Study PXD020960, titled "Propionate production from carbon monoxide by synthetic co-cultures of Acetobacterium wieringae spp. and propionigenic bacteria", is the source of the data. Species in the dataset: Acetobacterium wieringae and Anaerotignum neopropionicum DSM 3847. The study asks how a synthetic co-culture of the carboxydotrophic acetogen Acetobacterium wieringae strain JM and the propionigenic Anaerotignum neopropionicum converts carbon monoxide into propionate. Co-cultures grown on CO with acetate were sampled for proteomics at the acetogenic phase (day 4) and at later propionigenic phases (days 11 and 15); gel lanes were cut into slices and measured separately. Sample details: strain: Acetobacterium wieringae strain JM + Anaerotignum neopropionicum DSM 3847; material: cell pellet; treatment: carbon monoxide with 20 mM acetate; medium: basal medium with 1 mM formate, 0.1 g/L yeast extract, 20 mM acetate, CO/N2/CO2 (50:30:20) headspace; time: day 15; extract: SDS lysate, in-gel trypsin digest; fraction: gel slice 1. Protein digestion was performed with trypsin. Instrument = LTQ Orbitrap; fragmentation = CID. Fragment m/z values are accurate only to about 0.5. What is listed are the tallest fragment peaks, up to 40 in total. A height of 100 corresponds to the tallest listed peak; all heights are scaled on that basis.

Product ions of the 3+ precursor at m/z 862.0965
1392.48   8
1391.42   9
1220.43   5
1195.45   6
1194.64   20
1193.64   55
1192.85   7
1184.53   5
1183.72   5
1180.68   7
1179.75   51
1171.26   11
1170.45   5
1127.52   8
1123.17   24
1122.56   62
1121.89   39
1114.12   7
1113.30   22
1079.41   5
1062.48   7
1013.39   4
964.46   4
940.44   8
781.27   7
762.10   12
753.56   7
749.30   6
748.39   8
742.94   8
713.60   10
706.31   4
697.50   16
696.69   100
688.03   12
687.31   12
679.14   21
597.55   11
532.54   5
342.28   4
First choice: LLDPPLHEFMPNTDEEFEVLAK (prob. 99%)
Chemical formula: C118H178N26O37S | Mass error: +4.2 ppm | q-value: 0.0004 | Source protein: Pyruvate, phosphate dikinase (ppdK, A0A136WJ78) | Residues: 618-639 | Protein's organism: Anaerotignum neopropionicum
Peaks accounted for: 706.31 [y6], 964.46 [y8], 1079.41 [y9], 1391.42 [y12], 696.69 [y12²⁺], 762.10 [y13²⁺], 1121.89 [y19²⁺], 748.39 [y19³⁺], 1179.75 [y20²⁺], 342.28 [b3], 1193.64 [b10], 597.55 [b10²⁺], 1013.39 [b17²⁺], 1127.52 [b19²⁺], 687.31 [y12-H2O²⁺], 1113.30 [y19-H2O²⁺], 1170.45 [y20-H2O²⁺], 1194.64 [b10+i], 1392.48 [y12+i]